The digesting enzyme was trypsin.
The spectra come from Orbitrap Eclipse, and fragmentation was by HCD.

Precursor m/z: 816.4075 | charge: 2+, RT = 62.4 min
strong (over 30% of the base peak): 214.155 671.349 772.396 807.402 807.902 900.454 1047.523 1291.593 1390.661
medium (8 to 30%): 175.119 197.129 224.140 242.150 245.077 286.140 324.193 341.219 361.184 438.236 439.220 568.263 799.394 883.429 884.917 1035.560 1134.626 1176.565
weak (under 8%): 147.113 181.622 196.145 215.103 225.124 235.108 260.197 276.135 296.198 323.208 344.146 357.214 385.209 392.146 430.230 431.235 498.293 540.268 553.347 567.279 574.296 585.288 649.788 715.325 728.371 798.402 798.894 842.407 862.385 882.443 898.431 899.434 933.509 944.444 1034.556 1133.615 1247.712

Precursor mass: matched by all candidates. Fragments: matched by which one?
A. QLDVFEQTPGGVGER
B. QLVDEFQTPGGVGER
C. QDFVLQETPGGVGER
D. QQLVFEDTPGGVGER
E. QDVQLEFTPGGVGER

B; QLVDEFQTPGGVGER.

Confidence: very high
Explained peaks: y_7 at 671.349; precursor-18^2+ isotope at 807.902; y_8 at 772.396; precursor-18^2+ at 807.402; y_12 at 1291.593; y_9 at 900.454; y_10 at 1047.523; a_2 at 214.155; y_13 at 1390.661; b_2 at 242.150; internal DE at 245.077; y_1 at 175.119; y_11 at 1176.565; b_3 at 341.219; internal VGE at 286.140; b_5-17 at 568.263; b_4-17 at 439.220; y_3 at 361.184; b_4-18 at 438.236; b_3-17 at 324.193; b_2-18 at 224.140; y_9-17 at 883.429; internal VDE at 344.146; internal VD at 215.103; y_6 at 574.296; b_3-18 at 323.208; b_8-17 at 944.444; y_9-18 at 882.443; b_6-17 at 715.325; b_5-18 at 567.279; b_5 at 585.288; b_7-18 at 842.407; b_2-17 at 225.124; internal FQ at 276.135; internal DEF at 392.146